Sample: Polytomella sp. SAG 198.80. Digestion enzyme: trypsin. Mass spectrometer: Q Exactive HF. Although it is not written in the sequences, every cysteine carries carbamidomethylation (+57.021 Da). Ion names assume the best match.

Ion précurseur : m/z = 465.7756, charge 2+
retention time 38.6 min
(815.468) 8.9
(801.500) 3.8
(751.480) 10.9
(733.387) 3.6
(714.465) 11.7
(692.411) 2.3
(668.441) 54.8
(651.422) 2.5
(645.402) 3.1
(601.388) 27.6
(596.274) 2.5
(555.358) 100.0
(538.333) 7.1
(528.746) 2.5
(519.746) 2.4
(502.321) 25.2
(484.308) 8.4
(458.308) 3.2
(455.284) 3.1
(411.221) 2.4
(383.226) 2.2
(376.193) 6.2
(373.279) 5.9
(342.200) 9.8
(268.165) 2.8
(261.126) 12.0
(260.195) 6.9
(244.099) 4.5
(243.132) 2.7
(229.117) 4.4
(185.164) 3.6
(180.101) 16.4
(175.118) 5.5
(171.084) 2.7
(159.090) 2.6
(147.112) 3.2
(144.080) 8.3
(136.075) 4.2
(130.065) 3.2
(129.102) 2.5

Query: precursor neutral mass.
In daltons, 929.537, from (m/z − 1.00728) × 2.

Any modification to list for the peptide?
None.

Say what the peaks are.
147.112 is y(1) +K, 260.195 is y(2) +L, 373.279 is y(3) +L, 502.321 is y(4) +E, 601.388 is y(5) +V, 714.465 is y(6) +L, 801.500 is y(7) +S, 129.102 is y(1)-H2O, 484.308 is y(4)-H2O, 411.221 is b(4)-H2O, 342.200 is int LVE, 455.284 is int LVEL

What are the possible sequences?
ESLVELLK, probability 99%

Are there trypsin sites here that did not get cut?
Count: 0.

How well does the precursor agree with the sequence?
Calculated m/z: 465.7790; error: -7.2 ppm.